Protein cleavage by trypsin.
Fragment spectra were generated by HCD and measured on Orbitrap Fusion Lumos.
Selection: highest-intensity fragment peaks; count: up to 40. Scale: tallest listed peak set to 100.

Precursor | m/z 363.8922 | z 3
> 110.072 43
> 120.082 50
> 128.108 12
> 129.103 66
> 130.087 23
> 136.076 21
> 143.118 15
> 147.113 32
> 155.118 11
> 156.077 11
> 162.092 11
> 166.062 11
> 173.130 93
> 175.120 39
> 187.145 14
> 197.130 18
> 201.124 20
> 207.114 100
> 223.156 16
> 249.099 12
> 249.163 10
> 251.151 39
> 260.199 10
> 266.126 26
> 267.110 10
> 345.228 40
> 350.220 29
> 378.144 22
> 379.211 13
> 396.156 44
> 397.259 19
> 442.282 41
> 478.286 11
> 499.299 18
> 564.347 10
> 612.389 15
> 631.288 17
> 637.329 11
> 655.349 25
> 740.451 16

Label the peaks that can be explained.
Imm-H (110.072), y1 (175.120), y3 (345.228), b3 (350.220), IHQ internal (379.211), y4 (442.282), b4 (478.286), y5 (499.299), y6 (612.389), y7 (740.451)

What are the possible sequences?
- VIHQLGPGLR [confident]

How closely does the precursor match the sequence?
The error is +8.5 ppm, given a calculated m/z of 363.8891.

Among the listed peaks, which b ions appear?
b3 and b4.

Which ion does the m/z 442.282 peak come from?
You are looking at y4 at m/z 442.282, which corresponds to the last 4 residues (PGLR), charge 1+.